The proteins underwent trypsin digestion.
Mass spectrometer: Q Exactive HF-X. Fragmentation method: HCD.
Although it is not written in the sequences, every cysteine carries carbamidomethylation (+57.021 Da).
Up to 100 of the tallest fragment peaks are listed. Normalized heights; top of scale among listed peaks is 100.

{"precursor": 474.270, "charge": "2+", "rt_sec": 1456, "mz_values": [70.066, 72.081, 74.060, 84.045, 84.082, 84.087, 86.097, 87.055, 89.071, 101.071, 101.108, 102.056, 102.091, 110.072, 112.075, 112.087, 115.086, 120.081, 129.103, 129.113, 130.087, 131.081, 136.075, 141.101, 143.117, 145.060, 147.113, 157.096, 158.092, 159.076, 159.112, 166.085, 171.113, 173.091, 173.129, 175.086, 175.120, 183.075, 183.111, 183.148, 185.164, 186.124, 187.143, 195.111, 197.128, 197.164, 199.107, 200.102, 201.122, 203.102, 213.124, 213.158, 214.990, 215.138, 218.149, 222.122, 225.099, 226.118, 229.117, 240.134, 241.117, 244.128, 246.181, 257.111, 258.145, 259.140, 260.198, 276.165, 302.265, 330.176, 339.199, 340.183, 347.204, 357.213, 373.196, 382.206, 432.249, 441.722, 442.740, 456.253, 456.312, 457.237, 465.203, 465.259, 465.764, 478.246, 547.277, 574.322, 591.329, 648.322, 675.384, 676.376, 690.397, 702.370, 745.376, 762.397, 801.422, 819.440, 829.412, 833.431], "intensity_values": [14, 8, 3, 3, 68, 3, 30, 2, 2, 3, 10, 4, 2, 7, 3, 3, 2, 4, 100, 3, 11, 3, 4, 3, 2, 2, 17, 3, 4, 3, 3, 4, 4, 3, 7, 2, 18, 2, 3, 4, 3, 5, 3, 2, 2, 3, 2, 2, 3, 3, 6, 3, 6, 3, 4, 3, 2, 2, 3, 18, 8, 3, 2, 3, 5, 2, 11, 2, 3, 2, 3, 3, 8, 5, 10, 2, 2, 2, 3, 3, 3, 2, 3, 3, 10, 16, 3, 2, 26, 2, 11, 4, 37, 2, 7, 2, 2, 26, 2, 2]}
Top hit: KEVLMATR
Reliability: near certain
Runners-up: none close
Mods: none
Theoretical neutral mass: 946.5270 Da
Measured neutral mass: 946.525 Da
Labelled peaks: 84.08 = K-NH3 immonium | 690.40 = y6+ | 86.10 = L/I immonium | 819.44 = y7+ | 591.33 = y5+ | 175.12 = y1+ | 240.13 = b2-H2O+ | 478.25 = y4+ | 101.11 = a1+ | 465.76 = prec-NH3++ | 241.12 = b2-NH3+ | 347.20 = y3+ | 72.08 = V immonium | 258.15 = b2+ | 357.21 = b3+ | 102.06 = E immonium | 158.09 = y1-NH3+ | 129.11 = R immonium | 74.06 = T immonium | 340.18 = b3-NH3+ | 112.09 = R-NH3 immonium | 339.20 = b3-H2O+ | 84.05 = E-H2O immonium | 276.17 = y2+ | 330.18 = y3-NH3+ | 801.42 = y7-H2O+ | 259.14 = y2-NH3+